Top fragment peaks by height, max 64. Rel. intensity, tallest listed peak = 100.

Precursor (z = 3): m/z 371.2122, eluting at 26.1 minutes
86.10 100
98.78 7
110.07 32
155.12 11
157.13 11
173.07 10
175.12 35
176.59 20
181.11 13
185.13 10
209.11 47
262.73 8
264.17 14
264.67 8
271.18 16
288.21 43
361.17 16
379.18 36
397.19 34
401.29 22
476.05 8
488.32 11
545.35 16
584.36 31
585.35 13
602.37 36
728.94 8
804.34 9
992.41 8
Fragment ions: 175.12 (y1 +R); 288.21 (y2 +I); 401.29 (y3 +I); 488.32 (y4 +S); 545.35 (y5 +G); 602.37 (y6 +G); 209.11 (b2 +HA); 397.19 (b4 +TS); 271.18 (y2-NH3); 264.17 (y5-H2O²⁺); 584.36 (y6-H2O); 379.18 (b4-H2O); 181.11 (a2); 86.10 (imm L/I); 110.07 (imm H)
Hits: {"HATSLGGSIIR": "99%"}
Elemental formula: C47H82N16O15; Mass error: +0.2 ppm; Bond coverage: 8 of 10; Precursor neutral mass: 1110.615 Da; Residues the ladder does not order: H1-A2, T3-S4

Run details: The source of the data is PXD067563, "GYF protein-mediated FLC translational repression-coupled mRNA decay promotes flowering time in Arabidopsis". The sample was sourced from Arabidopsis thaliana. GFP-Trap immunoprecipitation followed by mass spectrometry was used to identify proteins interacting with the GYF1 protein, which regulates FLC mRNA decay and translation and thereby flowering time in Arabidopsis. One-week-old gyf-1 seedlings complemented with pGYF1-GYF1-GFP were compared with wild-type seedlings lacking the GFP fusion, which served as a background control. Recorded for this sample: material: seedlings; time: 1 week old; genotype: gyf-1 complemented with pGYF1-GYF1-GFP; treatment: GFP-Trap pull-down; extract: GFP-Trap immunoprecipitate, on-bead digest. Cleaved with trypsin. MS/MS on Orbitrap Eclipse, fragmentation by HCD.